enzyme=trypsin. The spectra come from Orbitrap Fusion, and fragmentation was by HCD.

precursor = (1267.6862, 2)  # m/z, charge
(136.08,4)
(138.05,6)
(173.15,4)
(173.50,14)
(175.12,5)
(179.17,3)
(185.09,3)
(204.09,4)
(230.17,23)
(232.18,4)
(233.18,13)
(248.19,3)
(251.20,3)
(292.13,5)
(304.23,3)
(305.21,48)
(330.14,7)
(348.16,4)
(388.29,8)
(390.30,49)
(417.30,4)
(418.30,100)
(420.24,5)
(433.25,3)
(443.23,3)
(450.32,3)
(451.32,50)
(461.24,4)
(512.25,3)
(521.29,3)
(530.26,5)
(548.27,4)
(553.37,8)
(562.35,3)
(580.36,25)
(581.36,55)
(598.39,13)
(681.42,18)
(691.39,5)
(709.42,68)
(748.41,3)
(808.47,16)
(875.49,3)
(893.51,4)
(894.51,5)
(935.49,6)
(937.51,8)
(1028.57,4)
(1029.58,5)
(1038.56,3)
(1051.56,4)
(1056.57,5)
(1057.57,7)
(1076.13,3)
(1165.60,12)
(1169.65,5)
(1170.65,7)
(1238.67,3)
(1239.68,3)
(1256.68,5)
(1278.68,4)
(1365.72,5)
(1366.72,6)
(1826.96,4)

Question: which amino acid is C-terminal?
Lysine, K.

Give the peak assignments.
451.32 y1 +K(+304.21); 580.36 y2 +E; 808.47 y4 +VE; 937.51 y5 +E; 1051.56 y6 +N; 1165.60 y7 +N; 1278.68 y8 +I; 1365.72 y9 +S; 418.30 b1 +(+304.21)-I; 581.36 b2 +Y; 709.42 b3 +Q; 893.51 b5 +PS; 1056.57 b6 +Y; 1169.65 b7 +L; 1256.68 b8 +S; 562.35 y2-H2O; 691.39 y3-H2O; 875.49 b5-H2O; 1038.56 b6-H2O; 1238.67 b8-H2O; 390.30 a1; 553.37 a2; 681.42 a3; 1028.57 a6; 185.09 int(PS); 292.13 int(YQ); 330.14 int(PSY-H2O); 348.16 int(PSY); 461.24 int(PSYL); 548.27 int(PSYLS); 136.08 imm Y; 305.21 cleaved tag; 1029.58 a6 13C; 1366.72 y9 13C

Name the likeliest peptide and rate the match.
(+304.21)-IYQPSYLSINNEVEEK(+304.21) [0.99]

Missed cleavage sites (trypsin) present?
None.